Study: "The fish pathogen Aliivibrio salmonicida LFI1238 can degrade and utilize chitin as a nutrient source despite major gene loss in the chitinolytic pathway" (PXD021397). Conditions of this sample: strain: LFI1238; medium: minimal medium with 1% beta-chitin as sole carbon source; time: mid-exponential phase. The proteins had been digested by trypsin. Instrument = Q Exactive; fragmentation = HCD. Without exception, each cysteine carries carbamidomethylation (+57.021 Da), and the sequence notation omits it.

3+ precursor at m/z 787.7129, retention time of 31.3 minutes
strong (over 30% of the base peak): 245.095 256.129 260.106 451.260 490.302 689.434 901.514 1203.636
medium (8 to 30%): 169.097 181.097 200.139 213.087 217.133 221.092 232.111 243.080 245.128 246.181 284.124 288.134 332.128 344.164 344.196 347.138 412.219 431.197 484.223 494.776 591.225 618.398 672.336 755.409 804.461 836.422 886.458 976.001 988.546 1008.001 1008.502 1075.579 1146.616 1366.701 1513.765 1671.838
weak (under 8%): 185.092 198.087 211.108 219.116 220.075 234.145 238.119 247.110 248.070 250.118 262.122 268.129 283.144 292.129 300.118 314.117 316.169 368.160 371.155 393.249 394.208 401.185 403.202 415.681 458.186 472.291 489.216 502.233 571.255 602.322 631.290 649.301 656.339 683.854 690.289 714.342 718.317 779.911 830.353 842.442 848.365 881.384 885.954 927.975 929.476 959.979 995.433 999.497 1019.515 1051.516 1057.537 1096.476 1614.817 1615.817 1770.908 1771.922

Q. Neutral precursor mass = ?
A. It comes to 2360.117 Da, via (m/z − 1.00728) × 3.

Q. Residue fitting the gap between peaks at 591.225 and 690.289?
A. Gap of 99.064 observed, consistent with residue mass 99.068 for valine (V).

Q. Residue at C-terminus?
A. K, that is, lysine.

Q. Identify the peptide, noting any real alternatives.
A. VCSPM[+15.9949]VGTFYGASSPDAKPFVK - 99%

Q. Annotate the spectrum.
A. 490.302 y4 | 901.514 y8 | 260.106 b2 | 245.095 internal PM[+15.9949] | 1203.636 y12 | 451.260 y8++ | 689.434 y6 | 1075.579 y10 | 344.164 internal PM[+15.9949]V | 412.219 internal PDAK | 245.128 internal PF | 232.111 a2 | 344.196 internal PFV | 988.546 y9 | 1366.701 y13 | 347.138 b3 | 284.124 internal PDA | 1008.502 y19++ M+1 | 213.087 internal PD | 246.181 y2 | 1671.838 y16 | 332.128 internal SPM[+15.9949] | 618.398 y5 | 836.422 y16++ | 1008.001 y19++ | 494.776 y9++ | 1146.616 y11 | 672.336 y19+++ | 431.197 internal SPM[+15.9949]V | 804.461 y7 | 200.139 internal AK | 217.133 internal PF-CO | 1513.765 y14 | 976.001 y19-CH4SO++ | 221.092 internal YG | 591.225 b5 | 886.458 y17++ M+1 | 649.301 internal PM[+15.9949]VGTF | 185.092 internal SP | 401.185 internal PM[+15.9949]VG | 472.291 y4-H2O | 995.433 b9 | 393.249 y3 | 368.160 internal FYG | 885.954 y17++ | 314.117 internal SPM[+15.9949]-H2O | 830.353 b8-H2O | 248.070 internal CS | 602.322 y12++ | 1051.516 y20++ | 219.116 internal M[+15.9949]V-CO | 220.075 internal CS-CO | 690.289 b6 | 1771.922 y17 M+1 | 371.155 internal SPDA | 1019.515 y20-CH4SO++ | 247.110 internal M[+15.9949]V | 656.339 internal PDAKPF | 300.118 internal SPD | 1615.817 y15 M+1 | 292.129 internal YGA | 848.365 b8 | 1614.817 y15 | 683.854 y13++ | 502.233 internal PM[+15.9949]VGT | 1770.908 y17 | 999.497 y19-NH3++